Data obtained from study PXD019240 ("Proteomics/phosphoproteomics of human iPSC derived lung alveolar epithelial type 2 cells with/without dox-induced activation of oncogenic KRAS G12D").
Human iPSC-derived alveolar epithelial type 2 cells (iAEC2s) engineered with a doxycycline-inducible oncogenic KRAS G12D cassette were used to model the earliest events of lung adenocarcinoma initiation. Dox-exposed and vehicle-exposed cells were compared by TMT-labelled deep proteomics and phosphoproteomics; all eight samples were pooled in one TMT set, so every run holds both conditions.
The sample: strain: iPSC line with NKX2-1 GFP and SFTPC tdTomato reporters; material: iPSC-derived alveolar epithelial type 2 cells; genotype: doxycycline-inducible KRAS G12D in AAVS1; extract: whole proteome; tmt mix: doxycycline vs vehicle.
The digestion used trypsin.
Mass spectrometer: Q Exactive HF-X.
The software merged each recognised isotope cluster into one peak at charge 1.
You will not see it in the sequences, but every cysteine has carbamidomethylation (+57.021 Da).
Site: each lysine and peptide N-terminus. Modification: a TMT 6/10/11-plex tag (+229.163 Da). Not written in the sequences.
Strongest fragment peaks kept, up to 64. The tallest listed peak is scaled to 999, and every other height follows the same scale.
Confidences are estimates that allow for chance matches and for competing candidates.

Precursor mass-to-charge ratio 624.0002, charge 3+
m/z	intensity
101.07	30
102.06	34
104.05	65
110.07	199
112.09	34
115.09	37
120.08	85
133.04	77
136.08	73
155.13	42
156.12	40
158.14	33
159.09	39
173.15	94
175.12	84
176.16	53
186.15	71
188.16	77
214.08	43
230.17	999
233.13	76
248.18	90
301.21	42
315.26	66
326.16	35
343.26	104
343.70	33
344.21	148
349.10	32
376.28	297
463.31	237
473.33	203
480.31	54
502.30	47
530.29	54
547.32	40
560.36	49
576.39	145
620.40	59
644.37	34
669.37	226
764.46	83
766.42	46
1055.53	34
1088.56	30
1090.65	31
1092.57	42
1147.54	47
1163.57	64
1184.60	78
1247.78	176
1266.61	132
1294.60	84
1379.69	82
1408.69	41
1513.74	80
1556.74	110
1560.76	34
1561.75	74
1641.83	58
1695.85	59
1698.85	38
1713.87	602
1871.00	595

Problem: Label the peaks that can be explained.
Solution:
Imm-M	104.05
Imm-R-NH3	112.09
Imm-C(cam)	133.04
Imm-Y	136.08
Imm-W	159.09
tag ion	230.17
b(3)++	343.70
b(1)	344.21
int(CGM)	349.10
y(1)	376.28
y(2)	463.31
a(2)	502.30
b(2)	530.29
y(3)	576.39
b(3)-NH3	669.37
y(5)	764.46
b(4)-NH3	766.42
b(7)	1163.57
y(8)	1184.60
a(8)	1266.61
b(8)	1294.60

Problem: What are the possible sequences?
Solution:
* NWRPYCGMLSK 99%

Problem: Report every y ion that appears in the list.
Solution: y1, y2, y3, y5 and y8.

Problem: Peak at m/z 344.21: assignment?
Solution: The m/z 344.21 peak is b(1), meaning the first residue (N), charge 1+.

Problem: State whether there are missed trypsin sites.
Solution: Missed cleavages: none.

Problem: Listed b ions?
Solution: b1, b2, b3, b7 and b8.